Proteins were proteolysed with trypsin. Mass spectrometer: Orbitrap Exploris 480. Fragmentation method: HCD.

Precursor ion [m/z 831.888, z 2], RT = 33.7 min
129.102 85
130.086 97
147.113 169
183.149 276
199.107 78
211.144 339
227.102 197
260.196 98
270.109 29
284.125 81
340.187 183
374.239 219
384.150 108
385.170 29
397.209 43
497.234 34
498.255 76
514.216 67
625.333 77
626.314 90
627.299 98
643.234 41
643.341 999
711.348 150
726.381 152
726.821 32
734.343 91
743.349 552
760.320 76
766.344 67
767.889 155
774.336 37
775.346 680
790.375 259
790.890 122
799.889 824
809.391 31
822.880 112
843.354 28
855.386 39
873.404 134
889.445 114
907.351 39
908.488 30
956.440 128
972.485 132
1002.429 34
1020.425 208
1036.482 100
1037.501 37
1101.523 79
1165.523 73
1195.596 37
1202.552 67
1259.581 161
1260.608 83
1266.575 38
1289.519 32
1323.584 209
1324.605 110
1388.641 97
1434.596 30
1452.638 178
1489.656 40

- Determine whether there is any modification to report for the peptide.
  Yes. Present: oxidation on M7 and oxidation on M9.

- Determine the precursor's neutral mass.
  1661.761 Da, the result of (m/z minus 1.00728) times 2.

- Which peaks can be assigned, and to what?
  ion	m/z
y1	147.11
y2	260.20
y3	374.24
y6	643.34
y7	790.38
y8	889.45
y9	1036.48
y10	1165.52
y11	1266.58
y12	1323.58
y13	1452.64
y13++	726.82
y14++	775.35
b2	211.14
b3	340.19
b4	397.21
b5	498.26
b6	627.30
b7	774.34
b8	873.40
b9	1020.43
y1-H2O	129.10
y1-NH3	130.09
y6-H2O	625.33
y6-NH3	626.31
y7-CH4SO	726.38
y9-CH4SO	972.49
y10-CH4SO	1101.52
y13-CH4SO	1388.64
y14-CH4SO++	743.35
y14-H2O++	766.34
b8-H2O	855.39
b9-CH4SO	956.44
b9-H2O	1002.43
a2	183.15
precursor-CH4SO++	799.89
precursor-H2O++	822.88
internal PE-CO	199.11
internal PE	227.10
internal PGD	270.11
internal PEG	284.13
internal PGDN	384.15
internal PEGT	385.17
internal PGDNL	497.23
internal PEGTE	514.22

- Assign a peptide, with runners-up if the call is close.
  LPEGTEM(ox)VM(ox)PGDNLK
Posterior probability: 99%

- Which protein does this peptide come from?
  Elongation factor Tu (tuf1, A1B002), residues 341 to 355.

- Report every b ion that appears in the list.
  b2, b3, b4, b5, b6, b7, b8 and b9.